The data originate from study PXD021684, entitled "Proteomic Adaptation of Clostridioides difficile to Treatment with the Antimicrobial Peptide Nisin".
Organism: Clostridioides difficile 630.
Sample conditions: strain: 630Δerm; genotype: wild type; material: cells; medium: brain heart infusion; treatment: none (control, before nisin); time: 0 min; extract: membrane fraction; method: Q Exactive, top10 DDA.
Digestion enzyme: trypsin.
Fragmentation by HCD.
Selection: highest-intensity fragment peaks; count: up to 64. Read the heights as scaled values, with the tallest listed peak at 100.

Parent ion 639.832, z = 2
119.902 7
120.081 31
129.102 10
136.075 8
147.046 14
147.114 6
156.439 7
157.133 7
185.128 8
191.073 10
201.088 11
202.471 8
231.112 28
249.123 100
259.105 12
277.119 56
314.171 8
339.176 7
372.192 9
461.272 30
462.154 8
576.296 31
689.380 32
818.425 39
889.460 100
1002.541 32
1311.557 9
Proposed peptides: {"EFIAEIDSNLK": "firm"}
Chemical formula: C57H91N13O20; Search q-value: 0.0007; Organism: Clostridioides difficile; Neutral mass: 1277.649 Da; Residues the ladder does not order: E1-F2, S8-L10
Annotated peaks:
119.902 7 ?
120.081 31 imm. F
129.102 10 y1-H2O
136.075 8 ?
147.046 14 ?
147.114 6 y1
156.439 7 ?
157.133 7 IA-CO internal
185.128 8 IA internal
191.073 10 ?
201.088 11 AE internal
202.471 8 ?
231.112 28 ?
249.123 100 a2
259.105 12 b2-H2O
277.119 56 b2
314.171 8 IAE internal
339.176 7 ?
372.192 9 b3-H2O
461.272 30 y4
462.154 8 ?
576.296 31 y5
689.380 32 y6
818.425 39 y7
889.460 100 y8
1002.541 32 y9
1311.557 9 ?